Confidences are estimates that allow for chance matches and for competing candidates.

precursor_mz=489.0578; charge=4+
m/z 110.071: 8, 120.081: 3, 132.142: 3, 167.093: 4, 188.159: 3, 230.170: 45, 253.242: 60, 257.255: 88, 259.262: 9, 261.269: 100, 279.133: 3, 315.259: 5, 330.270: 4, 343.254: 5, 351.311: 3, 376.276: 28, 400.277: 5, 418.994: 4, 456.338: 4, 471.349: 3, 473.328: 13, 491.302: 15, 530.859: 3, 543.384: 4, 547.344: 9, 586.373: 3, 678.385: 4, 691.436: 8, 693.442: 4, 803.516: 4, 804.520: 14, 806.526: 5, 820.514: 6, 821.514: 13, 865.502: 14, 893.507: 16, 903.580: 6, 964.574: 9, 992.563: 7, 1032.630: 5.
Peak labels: 376.28 y1 +K[TMT6plex], 491.30 y2 +D, 530.86 y5²⁺ +VLK[TMT6plex], 343.25 b1 +[TMT6plex]-I, 456.34 b2 +L, 893.51 b5 +H[Carbamidomethyl]NE, 992.56 b6 +V, 586.37 y6-H2O²⁺, 315.26 a1, 964.57 a6, 110.07 imm(H), 230.17 cleaved tag
Sequence: [TMT6plex]-ILH[Carbamidomethyl]NEVLK[TMT6plex]DK[TMT6plex], probability 0.70; alternatively none of these, probability 0.30
Measured neutral mass: 1952.202 Da

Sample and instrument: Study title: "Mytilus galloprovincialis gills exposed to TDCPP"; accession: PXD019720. Organism: Mytilus galloprovincialis. Sample details: run type: fraction series; material: gills; mixed conditions: control, solvent control (acetone) and TDCPP 10 µg/L at 7 and 28 days; extract: high pH reversed-phase peptide fraction; fraction: fraction 6. The peptides come from proteins digested with trypsin. Analysis was carried out on LTQ Orbitrap Elite.